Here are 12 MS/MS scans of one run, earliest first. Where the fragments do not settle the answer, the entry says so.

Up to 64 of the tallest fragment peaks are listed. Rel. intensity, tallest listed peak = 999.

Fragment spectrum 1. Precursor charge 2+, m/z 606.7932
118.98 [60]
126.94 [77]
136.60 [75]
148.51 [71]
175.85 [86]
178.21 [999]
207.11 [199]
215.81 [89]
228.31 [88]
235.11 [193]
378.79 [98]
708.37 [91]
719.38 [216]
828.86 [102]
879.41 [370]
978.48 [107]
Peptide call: SFVC(cam)STK(gg)NR
Confidence in the match: fairly high
Could also be: n/a
Modifications: carbamidomethylation on C4 and a diglycine remnant of ubiquitin on K7 | Calculated monoisotopic mass: 1211.5717 Da | Explained intensity: 37% | Cleavages seen: 3 of 8 | Organism: Homo sapiens | Order taken from the database: S1-F2, S5-R9
Peak assignments:
- 719.38: y5
- 879.41: y6
- 978.48: y7
- 235.11: b2
- 207.11: a2

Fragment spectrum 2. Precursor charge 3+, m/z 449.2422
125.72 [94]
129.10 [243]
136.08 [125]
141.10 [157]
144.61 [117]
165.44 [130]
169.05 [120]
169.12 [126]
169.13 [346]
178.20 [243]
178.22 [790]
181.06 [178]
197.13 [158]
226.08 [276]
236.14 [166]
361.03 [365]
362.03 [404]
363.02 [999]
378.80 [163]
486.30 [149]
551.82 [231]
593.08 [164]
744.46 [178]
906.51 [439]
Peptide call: ENPVYEKK(gg)PK
Confidence in the match: fairly high
Could also be: n/a
Modifications: a diglycine remnant of ubiquitin on K8 | Calculated monoisotopic mass: 1344.7038 Da | Explained intensity: 23% | Cleavages seen: 3 of 9 | Organism: Homo sapiens | Order taken from the database: E1-N2, P3-V4, Y5-K7, K8-K10
Peak assignments:
- 486.30: y3
- 906.51: y6
- 551.82: y8++
- 129.10: y1-H2O
- 226.08: b2-H2O
- 136.08: imm(Y)

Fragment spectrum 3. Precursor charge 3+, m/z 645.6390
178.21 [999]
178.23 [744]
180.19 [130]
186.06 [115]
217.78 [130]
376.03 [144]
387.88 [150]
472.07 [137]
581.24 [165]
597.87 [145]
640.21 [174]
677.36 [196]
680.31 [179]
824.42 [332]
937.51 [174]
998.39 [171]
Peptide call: AHDGAEVC(cam)SAIFSK(gg)NSK
Confidence in the match: fairly high
Could also be: n/a
Modifications: carbamidomethylation on C8 and a diglycine remnant of ubiquitin on K14 | Calculated monoisotopic mass: 1933.8952 Da | Explained intensity: 30% | Cleavages seen: 5 of 16 | Organism: Homo sapiens | Order taken from the database: A1-E6, C8-A10, S13-K17
Peak assignments:
- 677.36: y5
- 824.42: y6
- 937.51: y7
- 581.24: b6
- 680.31: b7
- 998.39: b10

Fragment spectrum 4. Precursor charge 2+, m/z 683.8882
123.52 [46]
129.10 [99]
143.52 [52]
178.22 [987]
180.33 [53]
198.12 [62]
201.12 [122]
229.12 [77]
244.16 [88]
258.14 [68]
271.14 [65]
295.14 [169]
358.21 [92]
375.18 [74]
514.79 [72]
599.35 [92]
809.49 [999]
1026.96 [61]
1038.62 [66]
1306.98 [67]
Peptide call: DLSK(gg)PIGALNPK
Confidence in the match: fairly high
Could also be: n/a
Modifications: a diglycine remnant of ubiquitin on K4 | Calculated monoisotopic mass: 1365.7616 Da | Explained intensity: 46% | Cleavages seen: 5 of 11 | Order taken from the database: D1-L2, S3-K4, P5-I6, G7-L9, P11-K12
Peak assignments:
- 244.16: y2
- 358.21: y3
- 599.35: y6
- 809.49: y8
- 229.12: b2
- 129.10: y1-H2O
- 201.12: a2

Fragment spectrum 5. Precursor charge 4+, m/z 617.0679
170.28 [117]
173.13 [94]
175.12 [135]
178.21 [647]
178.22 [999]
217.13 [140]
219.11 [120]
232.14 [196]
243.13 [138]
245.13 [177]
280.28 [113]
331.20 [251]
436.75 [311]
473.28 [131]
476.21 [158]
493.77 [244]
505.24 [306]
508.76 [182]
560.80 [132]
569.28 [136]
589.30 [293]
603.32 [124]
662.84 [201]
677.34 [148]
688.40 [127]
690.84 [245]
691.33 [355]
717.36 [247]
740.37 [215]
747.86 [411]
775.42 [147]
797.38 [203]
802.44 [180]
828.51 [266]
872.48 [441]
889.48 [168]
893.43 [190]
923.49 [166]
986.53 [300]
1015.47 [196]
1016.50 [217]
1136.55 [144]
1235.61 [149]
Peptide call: KGFGDPFSGKDPFVPSSAAK(gg)PSK
Confidence in the match: low
Could also be: KGFGDPFSGK(gg)DPFVPSSAAKPSK (very low)
Organism: Homo sapiens
Peak assignments, assuming the first:
- 331.20: y3
- 802.44: y7
- 889.48: y8
- 986.53: y9
- 493.77: y9++
- 505.24: b5
- 893.43: b9
- 1136.55: b11
- 690.84: b13++
- 740.37: b14++
- 923.49: y17-H2O++

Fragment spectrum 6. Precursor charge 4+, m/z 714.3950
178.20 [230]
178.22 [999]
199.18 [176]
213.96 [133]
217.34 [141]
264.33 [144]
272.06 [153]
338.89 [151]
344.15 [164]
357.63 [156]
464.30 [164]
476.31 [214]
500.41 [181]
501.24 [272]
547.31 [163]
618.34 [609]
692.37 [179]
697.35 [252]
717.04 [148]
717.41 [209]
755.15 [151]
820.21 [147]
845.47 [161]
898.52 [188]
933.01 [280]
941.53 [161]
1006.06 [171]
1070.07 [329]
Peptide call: LLFHK(gg)LIQPDHPQISQQVAASLEK
Confidence in the match: low
Could also be: n/a
Peak assignments:
- 547.31: y5
- 618.34: y6
- 717.41: y7
- 845.47: y8
- 941.53: b15++
- 933.01: b15-NH3++
- 199.18: a2
- 344.15: internal SQQ

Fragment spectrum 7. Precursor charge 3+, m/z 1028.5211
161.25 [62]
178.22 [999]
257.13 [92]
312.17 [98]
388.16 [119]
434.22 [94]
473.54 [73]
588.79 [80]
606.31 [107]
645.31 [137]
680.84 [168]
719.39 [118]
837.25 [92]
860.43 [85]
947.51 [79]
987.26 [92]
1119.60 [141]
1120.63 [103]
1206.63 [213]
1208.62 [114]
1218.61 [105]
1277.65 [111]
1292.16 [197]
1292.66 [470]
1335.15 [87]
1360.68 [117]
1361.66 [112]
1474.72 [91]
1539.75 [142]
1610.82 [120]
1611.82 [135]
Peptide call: AANMIPAHDSPLAALAFDASGTK(gg)LATASEK
Confidence in the match: fairly high
Could also be: n/a
Modifications: a diglycine remnant of ubiquitin on K23 | Calculated monoisotopic mass: 3082.5393 Da | Explained intensity: 54% | Cleavages seen: 14 of 29 | Organism: Homo sapiens | Order taken from the database: A1-N3, P6-L12, F17-D18, G21-K23, A25-T26, A27-K30
Peak assignments:
- 434.22: y4
- 606.31: y6
- 719.39: y7
- 1119.60: y10
- 1206.63: y11
- 1277.65: y12
- 1539.75: y14
- 1610.82: y15
- 1292.16: y25++
- 257.13: b3
- 388.16: b4
- 1218.61: b12
- 645.31: b13++
- 1360.68: b14
- 680.84: b14++
- 1292.66: y25++ 13C
- 1611.82: y15 13C

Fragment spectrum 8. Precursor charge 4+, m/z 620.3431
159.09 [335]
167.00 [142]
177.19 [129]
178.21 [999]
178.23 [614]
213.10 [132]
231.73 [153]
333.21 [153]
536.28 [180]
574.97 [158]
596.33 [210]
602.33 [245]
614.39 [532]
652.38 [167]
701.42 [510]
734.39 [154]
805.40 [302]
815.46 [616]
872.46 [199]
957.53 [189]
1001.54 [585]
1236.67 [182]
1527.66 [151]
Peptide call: FPLSHLDALK(gg)QIWNSPAISVK
Confidence in the match: fairly high
Could also be: n/a
Modifications: a diglycine remnant of ubiquitin on K10 | Calculated monoisotopic mass: 2477.3431 Da | Explained intensity: 44% | Cleavages seen: 6 of 20 | Organism: Homo sapiens | Order taken from the database: F1-K10, Q11-I12, P16-I18, S19-K21
Peak assignments:
- 333.21: y3
- 614.39: y6
- 701.42: y7
- 815.46: y8
- 1001.54: y9
- 1236.67: b10
- 734.39: y12-NH3++
- 159.09: imm(W)

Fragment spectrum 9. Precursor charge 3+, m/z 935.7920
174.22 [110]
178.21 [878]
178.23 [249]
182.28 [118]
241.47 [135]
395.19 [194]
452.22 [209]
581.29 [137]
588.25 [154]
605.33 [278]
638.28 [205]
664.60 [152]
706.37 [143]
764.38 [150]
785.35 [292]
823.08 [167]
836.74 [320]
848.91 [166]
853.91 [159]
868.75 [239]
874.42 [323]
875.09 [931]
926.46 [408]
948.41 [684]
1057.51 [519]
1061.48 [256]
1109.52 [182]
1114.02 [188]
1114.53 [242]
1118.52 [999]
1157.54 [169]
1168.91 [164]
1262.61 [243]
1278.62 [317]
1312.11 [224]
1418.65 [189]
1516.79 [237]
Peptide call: IAPPEAPITGYMFGK(gg)GIYFADMSSK
Confidence in the match: fairly high
Could also be: n/a
Modifications: a diglycine remnant of ubiquitin on K15 | Calculated monoisotopic mass: 2804.3554 Da | Explained intensity: 30% | Cleavages seen: 6 of 24 | Organism: Homo sapiens | Order taken from the database: I1-A2, P3-K15, G16-I17, A20-D21, M22-K25
Peak assignments:
- 452.22: y4
- 638.28: y6
- 785.35: y7
- 948.41: y8
- 1118.52: y10
- 874.42: y23+++
- 395.19: internal APPE
- 605.33: internal PPEAPI

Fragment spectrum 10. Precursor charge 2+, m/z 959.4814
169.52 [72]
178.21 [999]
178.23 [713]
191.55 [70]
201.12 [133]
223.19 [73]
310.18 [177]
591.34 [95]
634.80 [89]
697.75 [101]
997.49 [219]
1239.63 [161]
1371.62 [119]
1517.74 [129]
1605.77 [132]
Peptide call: VTISFMK(gg)ELMQWYK
Confidence in the match: fairly high
Could also be: n/a
Modifications: a diglycine remnant of ubiquitin on K7 | Calculated monoisotopic mass: 1916.9529 Da | Explained intensity: 25% | Cleavages seen: 5 of 13 | Organism: Homo sapiens | Order taken from the database: V1-T2, I3-S4, F5-M6, E8-W12, Y13-K14
Peak assignments:
- 310.18: y2
- 997.49: y7
- 1239.63: y8
- 1517.74: y10
- 201.12: b2

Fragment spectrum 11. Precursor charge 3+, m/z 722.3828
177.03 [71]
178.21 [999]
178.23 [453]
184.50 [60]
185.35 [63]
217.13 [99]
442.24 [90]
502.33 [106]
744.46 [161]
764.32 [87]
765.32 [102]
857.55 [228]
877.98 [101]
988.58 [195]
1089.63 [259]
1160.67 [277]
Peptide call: AGPFDEFQIATMLK(gg)EILK
Confidence in the match: fairly high
Could also be: n/a
Modifications: a diglycine remnant of ubiquitin on K14 | Calculated monoisotopic mass: 2164.1238 Da | Explained intensity: 39% | Cleavages seen: 7 of 17 | Organism: Homo sapiens | Order taken from the database: A1-F7, Q8-I9, E15-K18
Peak assignments:
- 502.33: y4
- 744.46: y5
- 857.55: y6
- 988.58: y7
- 1089.63: y8
- 1160.67: y9
- 764.32: b7

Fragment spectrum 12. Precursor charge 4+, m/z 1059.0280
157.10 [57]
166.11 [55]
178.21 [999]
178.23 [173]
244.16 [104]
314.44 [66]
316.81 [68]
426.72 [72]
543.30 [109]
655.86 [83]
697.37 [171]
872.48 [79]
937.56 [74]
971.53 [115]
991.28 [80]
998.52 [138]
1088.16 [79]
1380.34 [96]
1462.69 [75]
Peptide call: HFADLLPGFLQAVNDSC(cam)YQNDDSVLK(gg)SLVEIADTVPK
Confidence in the match: low
Could also be: n/a
Peak assignments:
- 244.16: y2
- 872.48: y8
- 971.53: y9
- 697.37: b6
- 998.52: b9
- 655.86: b12++
- 543.30: internal PGFLQ

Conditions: The sample material stems from Homo sapiens. HEK293T lysates trypsin-digested; K-ε-GG ubiquitin remnant peptides enriched (PTMScan kit); EASY-nLC 1200 C18 120-min gradient; Orbitrap Fusion Lumos DDA, HCD 30%. Conditions of this sample: strain: HEK293T; material: cells; genotype: mysterin RING finger mutant (H4014N) overexpression; extract: K-ε-GG ubiquitin remnant peptide enrichment. The proteins had been digested by trypsin. Spectra were acquired by HCD fragmentation; the instrument was Orbitrap Fusion Lumos.